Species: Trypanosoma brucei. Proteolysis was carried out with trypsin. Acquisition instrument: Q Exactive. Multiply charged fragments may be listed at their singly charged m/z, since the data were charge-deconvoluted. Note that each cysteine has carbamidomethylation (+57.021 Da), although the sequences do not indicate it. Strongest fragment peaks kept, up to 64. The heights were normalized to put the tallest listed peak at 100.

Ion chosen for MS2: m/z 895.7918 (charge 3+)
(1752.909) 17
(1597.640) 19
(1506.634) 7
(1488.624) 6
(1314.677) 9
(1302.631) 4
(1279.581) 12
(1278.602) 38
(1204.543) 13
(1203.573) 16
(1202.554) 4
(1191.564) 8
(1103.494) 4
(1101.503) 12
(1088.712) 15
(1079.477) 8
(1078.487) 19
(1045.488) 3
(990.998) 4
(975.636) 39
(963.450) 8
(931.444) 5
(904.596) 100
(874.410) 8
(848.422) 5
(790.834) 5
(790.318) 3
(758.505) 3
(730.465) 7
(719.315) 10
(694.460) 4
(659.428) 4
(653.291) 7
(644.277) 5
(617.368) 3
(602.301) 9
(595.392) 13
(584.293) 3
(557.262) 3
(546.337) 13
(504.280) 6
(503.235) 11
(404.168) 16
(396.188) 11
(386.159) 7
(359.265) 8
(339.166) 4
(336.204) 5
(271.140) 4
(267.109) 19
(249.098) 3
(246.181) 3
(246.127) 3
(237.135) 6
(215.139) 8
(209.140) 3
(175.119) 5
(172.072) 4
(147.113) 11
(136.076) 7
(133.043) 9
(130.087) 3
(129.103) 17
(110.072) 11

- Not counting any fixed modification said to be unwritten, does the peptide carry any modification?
  The answer is no.

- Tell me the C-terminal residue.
  K (lysine).

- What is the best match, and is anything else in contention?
  EHHVVSNASCTTNCLAPLVHVLVK, high

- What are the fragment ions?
  110.072 H immonium, 129.103 y1-H2O, 130.087 y1-NH3, 133.043 C(cam) immonium, 147.113 y1, 209.140 HV-CO internal, 237.135 HV internal, 246.181 y2, 249.098 b2-H2O, 267.109 b2, 336.204 HVV internal, 359.265 y3, 386.159 b3-H2O, 404.168 b3, 503.235 b4, 546.337 PLVHV internal, 584.293 b5-H2O, 595.392 y5, 602.301 b5, 653.291 b12-H2O^2, 694.460 y6, 719.315 b13^2, 790.318 b14-H2O^2, 874.410 b8, 904.596 y8, 975.636 y9, 1088.712 y10, 1597.640 b14

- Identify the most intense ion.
  The annotation at m/z 904.596 is y8, which stands for the last 8 residues (PLVHVLVK), charge 1+.

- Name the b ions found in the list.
  b2, b3, b4, b5, b8, b13 and b14.

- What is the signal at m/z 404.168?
  mz=404.168; ion=b3; description=the first 3 residues (EHH), charge 1+

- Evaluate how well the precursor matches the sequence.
  Referenced to the computed m/z of 895.7915, the error is +0.3 ppm.